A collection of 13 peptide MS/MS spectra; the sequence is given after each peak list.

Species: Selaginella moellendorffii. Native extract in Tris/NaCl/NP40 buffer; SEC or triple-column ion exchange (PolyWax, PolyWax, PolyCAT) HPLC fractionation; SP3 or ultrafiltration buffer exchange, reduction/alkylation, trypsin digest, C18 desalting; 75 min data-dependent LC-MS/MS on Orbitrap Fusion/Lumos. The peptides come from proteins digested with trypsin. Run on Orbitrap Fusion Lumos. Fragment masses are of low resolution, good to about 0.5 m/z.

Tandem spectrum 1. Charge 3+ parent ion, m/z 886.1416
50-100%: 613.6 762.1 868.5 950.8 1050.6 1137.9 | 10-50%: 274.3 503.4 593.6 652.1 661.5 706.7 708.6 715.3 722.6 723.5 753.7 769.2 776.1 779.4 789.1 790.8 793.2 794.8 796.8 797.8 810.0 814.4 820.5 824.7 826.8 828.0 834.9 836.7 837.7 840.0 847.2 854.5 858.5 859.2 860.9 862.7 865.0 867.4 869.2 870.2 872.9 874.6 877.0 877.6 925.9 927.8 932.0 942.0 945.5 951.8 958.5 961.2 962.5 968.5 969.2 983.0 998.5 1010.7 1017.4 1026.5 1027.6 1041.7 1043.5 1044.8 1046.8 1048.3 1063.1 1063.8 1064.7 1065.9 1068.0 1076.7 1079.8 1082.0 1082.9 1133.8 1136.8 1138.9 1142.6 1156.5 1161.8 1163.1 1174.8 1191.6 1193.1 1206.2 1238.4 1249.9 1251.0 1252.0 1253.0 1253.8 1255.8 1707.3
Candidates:
1) AGLDPQTILEVLSQGAINNPMFSLK	0.90
Precursor mass error: +3.3 ppm
Protein's organism: Selaginella moellendorffii
Assigned peaks:
ion	m/z
y6	722.6
y7	836.7
y8	950.8
y9	1063.8
b8	796.8
b11	1137.9
b12	1251.0
b15(2+)	762.1
b17	1707.3
b17(2+)	854.5
y9-NH3	1046.8
y8 isotope	951.8
y9 isotope	1064.7
b11 isotope	1138.9
b12 isotope	1252.0

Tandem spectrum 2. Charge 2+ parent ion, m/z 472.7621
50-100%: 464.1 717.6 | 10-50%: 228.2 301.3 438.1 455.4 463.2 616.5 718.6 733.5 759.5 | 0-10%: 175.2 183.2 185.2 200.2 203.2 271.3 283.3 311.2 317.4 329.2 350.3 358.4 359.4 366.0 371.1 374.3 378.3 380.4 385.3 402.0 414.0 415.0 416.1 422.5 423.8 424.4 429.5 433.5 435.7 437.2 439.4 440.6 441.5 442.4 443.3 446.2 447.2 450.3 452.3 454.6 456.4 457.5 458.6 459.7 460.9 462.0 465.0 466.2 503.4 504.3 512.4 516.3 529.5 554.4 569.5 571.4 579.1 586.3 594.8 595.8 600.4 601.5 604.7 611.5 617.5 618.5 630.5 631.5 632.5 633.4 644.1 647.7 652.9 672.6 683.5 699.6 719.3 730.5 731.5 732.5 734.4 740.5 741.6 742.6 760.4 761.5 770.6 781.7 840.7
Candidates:
1) NLTLEQAR	0.99
Precursor mass error: +1.0 ppm
Protein's organism: Selaginella moellendorffii
Assigned peaks:
ion	m/z
y1	175.2
y3	374.3
y4	503.4
y5	616.5
y6	717.6
b2	228.2
b3	329.2
b4	442.4
b5	571.4
b4-H2O	424.4
a2	200.2
a3	301.3
parent-H2O(2+)	464.1
b4 isotope	443.3
y4 isotope	504.3
y5 isotope	617.5
y6 isotope	718.6

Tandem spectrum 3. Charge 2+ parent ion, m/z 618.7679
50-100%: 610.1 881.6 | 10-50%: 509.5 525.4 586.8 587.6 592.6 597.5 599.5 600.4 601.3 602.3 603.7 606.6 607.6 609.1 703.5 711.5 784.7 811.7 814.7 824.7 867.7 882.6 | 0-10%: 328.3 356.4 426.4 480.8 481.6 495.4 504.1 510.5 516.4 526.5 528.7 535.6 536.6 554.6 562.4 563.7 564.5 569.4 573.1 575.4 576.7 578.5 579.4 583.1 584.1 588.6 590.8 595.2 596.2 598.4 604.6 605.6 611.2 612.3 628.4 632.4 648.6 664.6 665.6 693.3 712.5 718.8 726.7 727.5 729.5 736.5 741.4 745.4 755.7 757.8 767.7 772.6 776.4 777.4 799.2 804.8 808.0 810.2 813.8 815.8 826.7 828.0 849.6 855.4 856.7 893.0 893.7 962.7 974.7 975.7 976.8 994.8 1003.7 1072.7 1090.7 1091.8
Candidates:
1) M[Oxidation]DYM[Oxidation]EFIQK	0.90
Precursor mass error: +0.8 ppm
Assigned peaks:
ion	m/z
y5	664.6
b4	573.1
parent-H2O(2+)	610.1

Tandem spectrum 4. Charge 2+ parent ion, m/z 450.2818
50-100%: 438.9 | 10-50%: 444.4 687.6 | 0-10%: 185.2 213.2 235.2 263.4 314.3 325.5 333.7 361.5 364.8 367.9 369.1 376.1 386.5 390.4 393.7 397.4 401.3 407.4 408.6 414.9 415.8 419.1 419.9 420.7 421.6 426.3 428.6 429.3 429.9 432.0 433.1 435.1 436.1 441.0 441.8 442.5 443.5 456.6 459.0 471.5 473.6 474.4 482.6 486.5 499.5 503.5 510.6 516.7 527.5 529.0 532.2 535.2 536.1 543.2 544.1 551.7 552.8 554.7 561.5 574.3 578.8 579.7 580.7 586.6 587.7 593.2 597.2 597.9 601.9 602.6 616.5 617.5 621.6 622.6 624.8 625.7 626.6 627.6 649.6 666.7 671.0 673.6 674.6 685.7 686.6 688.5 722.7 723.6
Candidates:
1) VIALLDQK	0.90
Precursor mass error: +0.3 ppm
Assigned peaks:
ion	m/z
y4	503.5
y5	616.5
y6	687.6
b2	213.2
a2	185.2
parent-H2O(2+)	441.0
y5 isotope	617.5
y6 isotope	688.5

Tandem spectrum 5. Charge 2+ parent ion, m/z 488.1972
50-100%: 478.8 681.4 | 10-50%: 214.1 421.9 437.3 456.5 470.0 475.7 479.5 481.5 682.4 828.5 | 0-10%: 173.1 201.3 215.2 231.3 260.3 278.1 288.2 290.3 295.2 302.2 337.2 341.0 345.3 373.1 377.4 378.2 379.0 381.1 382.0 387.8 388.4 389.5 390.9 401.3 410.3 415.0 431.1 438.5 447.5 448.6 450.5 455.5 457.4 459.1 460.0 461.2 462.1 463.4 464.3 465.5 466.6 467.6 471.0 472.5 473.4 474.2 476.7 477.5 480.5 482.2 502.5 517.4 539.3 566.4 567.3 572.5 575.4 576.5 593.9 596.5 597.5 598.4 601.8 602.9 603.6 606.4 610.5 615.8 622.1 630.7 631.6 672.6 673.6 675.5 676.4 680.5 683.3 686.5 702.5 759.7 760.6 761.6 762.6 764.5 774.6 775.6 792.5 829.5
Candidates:
1) FM[Oxidation]DEFRD	0.98
Precursor mass error: -0.5 ppm
Assigned peaks:
ion	m/z
y2	290.3
y3	437.3
y4	566.4
y5	681.4
y6	828.5
b2	295.2
b3	410.3
b4	539.3
b6(2+)	421.9
parent-H2O(2+)	478.8
y4 isotope	567.3
y5 isotope	682.4
y6 isotope	829.5

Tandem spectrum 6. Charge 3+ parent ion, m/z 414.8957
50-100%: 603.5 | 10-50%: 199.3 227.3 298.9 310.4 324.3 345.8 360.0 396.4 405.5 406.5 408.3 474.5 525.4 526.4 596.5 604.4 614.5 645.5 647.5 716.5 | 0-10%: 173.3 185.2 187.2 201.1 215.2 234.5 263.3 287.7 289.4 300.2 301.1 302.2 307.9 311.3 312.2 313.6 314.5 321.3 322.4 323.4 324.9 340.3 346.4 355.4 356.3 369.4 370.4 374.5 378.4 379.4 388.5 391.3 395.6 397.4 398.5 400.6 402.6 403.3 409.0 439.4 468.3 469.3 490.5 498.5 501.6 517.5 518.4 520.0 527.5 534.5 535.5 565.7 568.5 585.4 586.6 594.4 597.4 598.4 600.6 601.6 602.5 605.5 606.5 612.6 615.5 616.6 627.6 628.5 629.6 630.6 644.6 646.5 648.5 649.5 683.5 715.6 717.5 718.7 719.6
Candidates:
1) LKEYIAGFSSK	0.99
Precursor mass error: -0.3 ppm
Protein's organism: Selaginella moellendorffii
Assigned peaks:
ion	m/z
y3	321.3
y4	468.3
y5	525.4
y6	596.5
y6(2+)	298.9
b4	534.5
b5	647.5
b5(2+)	324.3
b6	718.7
b6(2+)	360.0
y4 isotope	469.3
y5 isotope	526.4
y6 isotope	597.4
b5 isotope	648.5
b6 isotope	719.6

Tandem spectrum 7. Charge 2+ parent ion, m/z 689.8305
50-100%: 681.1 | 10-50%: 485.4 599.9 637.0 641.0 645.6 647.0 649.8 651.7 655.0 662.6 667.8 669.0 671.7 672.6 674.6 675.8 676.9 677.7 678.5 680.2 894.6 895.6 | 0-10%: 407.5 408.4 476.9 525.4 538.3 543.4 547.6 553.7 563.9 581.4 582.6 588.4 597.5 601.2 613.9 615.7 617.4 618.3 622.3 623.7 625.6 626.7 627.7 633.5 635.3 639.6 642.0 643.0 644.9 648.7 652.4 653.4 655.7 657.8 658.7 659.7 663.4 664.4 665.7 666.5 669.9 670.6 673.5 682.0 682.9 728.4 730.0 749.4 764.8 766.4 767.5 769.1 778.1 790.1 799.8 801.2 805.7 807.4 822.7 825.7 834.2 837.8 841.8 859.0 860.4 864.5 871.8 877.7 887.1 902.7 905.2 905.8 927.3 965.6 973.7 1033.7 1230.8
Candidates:
1) QALTQADIDM[Oxidation]EK	0.90
Precursor mass error: +1.3 ppm
Protein's organism: Selaginella moellendorffii
Assigned peaks:
ion	m/z
y4	538.3
y6	766.4
y8	965.6
b7	728.4
parent-H2O(2+)	681.1

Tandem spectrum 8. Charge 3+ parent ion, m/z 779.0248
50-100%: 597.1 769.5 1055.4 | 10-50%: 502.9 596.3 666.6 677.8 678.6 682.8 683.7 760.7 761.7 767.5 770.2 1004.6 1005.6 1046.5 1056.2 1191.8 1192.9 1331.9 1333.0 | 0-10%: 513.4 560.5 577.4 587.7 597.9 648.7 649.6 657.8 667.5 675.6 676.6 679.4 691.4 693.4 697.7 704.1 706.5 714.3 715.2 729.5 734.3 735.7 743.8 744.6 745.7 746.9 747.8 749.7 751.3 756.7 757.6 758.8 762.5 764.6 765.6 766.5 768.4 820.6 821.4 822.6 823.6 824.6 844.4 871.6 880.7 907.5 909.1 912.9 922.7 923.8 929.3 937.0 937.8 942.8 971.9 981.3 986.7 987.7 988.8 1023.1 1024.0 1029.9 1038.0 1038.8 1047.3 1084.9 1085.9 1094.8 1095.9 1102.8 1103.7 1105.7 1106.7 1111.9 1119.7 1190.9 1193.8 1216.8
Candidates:
1) LLGNLHFGSYNDPSNENSDNK	0.99
Precursor mass error: +0.6 ppm
Assigned peaks:
ion	m/z
y5	577.4
y6	706.5
y7	820.6
y8	907.5
y9	1004.6
y9(2+)	502.9
y10	1119.7
y19(2+)	1055.4
y20(2+)	1111.9
b6	648.7
b11	1216.8
b12	1331.9
b12(2+)	666.6
b14(2+)	758.8
b12-H2O(2+)	657.8
a7	767.5
y9 isotope	1005.6
b12 isotope	1333.0

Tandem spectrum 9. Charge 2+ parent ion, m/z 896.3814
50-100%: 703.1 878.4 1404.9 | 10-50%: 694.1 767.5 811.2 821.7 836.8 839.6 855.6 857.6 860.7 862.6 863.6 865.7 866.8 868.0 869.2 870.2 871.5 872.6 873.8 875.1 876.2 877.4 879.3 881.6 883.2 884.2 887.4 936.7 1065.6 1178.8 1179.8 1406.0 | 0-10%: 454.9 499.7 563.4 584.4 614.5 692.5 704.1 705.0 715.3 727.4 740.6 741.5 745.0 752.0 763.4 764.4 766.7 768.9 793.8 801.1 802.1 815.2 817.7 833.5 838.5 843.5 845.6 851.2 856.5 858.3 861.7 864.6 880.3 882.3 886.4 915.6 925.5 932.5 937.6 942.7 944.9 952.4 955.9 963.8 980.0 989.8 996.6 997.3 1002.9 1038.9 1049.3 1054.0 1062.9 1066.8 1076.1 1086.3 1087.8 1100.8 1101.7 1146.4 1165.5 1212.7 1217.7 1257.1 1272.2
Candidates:
1) GNSEPELEDEEESTAR	0.99
Precursor mass error: +2.2 ppm
Assigned peaks:
ion	m/z
y5	563.4
y7	821.7
y8	936.7
y9	1065.6
y10	1178.8
y12	1404.9
y12(2+)	703.1
y13(2+)	767.5
y14(2+)	811.2
b6	614.5
b10	1100.8
b8-H2O	838.5
b8-NH3	839.6
b11-NH3	1212.7
parent-H2O(2+)	887.4
y8 isotope	937.6
y9 isotope	1066.8
y10 isotope	1179.8
y12 isotope	1406.0

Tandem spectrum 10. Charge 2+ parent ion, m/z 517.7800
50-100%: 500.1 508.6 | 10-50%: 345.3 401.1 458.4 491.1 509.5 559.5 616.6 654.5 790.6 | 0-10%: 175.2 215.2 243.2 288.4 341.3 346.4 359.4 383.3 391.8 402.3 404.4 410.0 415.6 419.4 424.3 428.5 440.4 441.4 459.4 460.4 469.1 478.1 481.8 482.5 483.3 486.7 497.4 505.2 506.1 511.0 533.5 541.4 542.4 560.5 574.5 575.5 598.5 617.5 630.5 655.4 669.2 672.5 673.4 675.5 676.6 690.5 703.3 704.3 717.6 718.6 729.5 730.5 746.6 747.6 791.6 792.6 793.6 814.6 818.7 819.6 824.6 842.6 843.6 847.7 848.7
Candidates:
1) ESTTGTLGIR	0.99
Precursor mass error: +4.9 ppm
Assigned peaks:
ion	m/z
y1	175.2
y2	288.4
y3	345.3
y4	458.4
y5	559.5
y6	616.6
y7	717.6
y8	818.7
y8(2+)	410.0
y4-H2O	440.4
y8-H2O(2+)	401.1
b7-H2O	672.5
b8-H2O	729.5
b9-H2O	842.6
parent-H2O(2+)	508.6
y4 isotope	459.4
y5 isotope	560.5
y6 isotope	617.5
b7-H2O isotope	673.4
y7 isotope	718.6
b8-H2O isotope	730.5
y8 isotope	819.6
b9-H2O isotope	843.6

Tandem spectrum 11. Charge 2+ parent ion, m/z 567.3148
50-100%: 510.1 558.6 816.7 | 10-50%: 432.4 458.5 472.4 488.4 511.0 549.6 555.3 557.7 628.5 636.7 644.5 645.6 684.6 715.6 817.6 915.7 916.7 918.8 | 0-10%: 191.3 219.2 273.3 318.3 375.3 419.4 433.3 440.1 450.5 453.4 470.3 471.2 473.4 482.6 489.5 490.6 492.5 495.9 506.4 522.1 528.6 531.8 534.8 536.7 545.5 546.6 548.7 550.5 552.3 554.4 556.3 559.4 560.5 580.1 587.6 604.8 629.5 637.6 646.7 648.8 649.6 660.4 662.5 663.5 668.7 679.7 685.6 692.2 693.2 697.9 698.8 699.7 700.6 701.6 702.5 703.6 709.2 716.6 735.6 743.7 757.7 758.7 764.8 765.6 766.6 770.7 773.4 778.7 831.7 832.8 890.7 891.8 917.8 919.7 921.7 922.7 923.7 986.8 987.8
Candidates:
1) FAVTSPELAAK	0.99
Precursor mass error: +2.0 ppm
Assigned peaks:
ion	m/z
y6	628.5
y7	715.6
y8	816.7
y9	915.7
y9(2+)	458.5
y10	986.8
b2	219.2
b3	318.3
b4	419.4
b5	506.4
b10	987.8
b5-H2O	488.4
a2	191.3
parent-H2O(2+)	558.6
b5-H2O isotope	489.5
y6 isotope	629.5
y7 isotope	716.6
y8 isotope	817.6

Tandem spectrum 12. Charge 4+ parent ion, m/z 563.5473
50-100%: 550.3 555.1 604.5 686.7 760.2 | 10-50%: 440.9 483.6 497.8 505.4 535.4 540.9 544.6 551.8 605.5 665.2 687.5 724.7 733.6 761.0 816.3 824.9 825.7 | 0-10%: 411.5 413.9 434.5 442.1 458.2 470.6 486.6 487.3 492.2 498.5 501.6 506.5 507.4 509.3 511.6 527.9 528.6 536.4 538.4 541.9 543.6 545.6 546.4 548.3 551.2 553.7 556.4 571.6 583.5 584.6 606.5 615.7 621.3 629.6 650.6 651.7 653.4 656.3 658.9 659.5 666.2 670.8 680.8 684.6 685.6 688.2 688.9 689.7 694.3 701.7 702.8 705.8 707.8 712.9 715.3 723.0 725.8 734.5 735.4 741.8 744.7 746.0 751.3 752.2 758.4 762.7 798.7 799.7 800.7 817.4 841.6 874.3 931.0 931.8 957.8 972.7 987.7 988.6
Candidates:
1) VWDKPIGPHGIGNFEVNLMK	0.90
Precursor mass error: -0.8 ppm
Assigned peaks:
ion	m/z
y4	505.4
y5	604.5
y6	733.6
y7(2+)	440.9
y8(2+)	497.8
b10(2+)	544.6
b13(2+)	686.7
b14(2+)	760.2
b15(2+)	824.9
b15(3+)	550.3
b19(3+)	702.8
b10-H2O(2+)	535.4
y4 isotope	506.5
y5 isotope	605.5
y6 isotope	734.5

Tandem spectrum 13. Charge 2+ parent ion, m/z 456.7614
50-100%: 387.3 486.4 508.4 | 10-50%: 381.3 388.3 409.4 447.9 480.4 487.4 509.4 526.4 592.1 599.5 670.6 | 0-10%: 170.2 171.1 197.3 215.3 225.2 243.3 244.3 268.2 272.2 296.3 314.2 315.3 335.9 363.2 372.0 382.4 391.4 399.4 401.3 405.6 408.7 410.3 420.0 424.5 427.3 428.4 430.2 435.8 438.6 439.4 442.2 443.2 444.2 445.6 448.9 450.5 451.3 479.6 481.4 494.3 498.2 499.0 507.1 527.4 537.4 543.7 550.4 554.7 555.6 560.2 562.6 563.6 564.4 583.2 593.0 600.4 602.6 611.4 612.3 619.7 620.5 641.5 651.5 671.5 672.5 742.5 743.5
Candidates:
1) ELALVPDR	0.99
Precursor mass error: +0.7 ppm
Assigned peaks:
ion	m/z
y3	387.3
y4	486.4
y5	599.5
y6	670.6
b2	243.3
b3	314.2
b4	427.3
b5	526.4
b3-H2O	296.3
b4-H2O	409.4
b5-H2O	508.4
a2	215.3
a4	399.4
parent-H2O(2+)	447.9
y3 isotope	388.3
b4-H2O isotope	410.3
b4 isotope	428.4
y4 isotope	487.4
b5-H2O isotope	509.4
b5 isotope	527.4
y5 isotope	600.4
y6 isotope	671.5